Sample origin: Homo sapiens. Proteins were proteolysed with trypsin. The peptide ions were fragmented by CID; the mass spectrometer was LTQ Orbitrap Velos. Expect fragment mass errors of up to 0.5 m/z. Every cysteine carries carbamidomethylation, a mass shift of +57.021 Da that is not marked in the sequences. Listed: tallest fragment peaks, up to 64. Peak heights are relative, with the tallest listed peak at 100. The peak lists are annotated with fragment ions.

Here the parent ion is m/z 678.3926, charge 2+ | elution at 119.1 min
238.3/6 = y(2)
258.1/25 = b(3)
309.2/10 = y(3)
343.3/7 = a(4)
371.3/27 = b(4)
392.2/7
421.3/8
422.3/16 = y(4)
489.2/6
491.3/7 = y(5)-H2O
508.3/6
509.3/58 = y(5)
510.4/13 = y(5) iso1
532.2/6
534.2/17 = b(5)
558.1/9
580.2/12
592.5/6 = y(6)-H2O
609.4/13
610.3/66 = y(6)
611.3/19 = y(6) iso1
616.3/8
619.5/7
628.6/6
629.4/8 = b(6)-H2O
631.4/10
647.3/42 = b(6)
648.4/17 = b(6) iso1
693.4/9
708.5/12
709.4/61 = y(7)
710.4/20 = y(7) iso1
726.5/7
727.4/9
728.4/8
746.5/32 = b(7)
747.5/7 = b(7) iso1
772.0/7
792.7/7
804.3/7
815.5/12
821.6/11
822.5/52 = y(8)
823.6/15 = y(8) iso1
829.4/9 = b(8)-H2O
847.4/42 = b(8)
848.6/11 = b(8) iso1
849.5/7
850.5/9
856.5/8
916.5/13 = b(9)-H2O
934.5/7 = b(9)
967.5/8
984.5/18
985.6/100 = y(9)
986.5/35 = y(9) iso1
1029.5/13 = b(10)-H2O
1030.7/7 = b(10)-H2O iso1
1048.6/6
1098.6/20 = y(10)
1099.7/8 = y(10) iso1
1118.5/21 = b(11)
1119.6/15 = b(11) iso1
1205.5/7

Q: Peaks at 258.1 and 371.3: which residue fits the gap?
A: A difference of 113.2 is observed; it matches leucine or isoleucine (L/I), residue mass 113.1.

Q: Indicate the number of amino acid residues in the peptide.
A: Its length is 13 residues.

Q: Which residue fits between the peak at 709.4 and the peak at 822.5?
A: The match is leucine or isoleucine (L/I): gap 113.1, residue mass 113.1.

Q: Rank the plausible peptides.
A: DAAIYLVTSLASK(+4)
Match confidence: very high, 99%
Other possibilities: n/a

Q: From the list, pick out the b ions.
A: b3, b4, b5, b6, b7, b8, b9 and b11.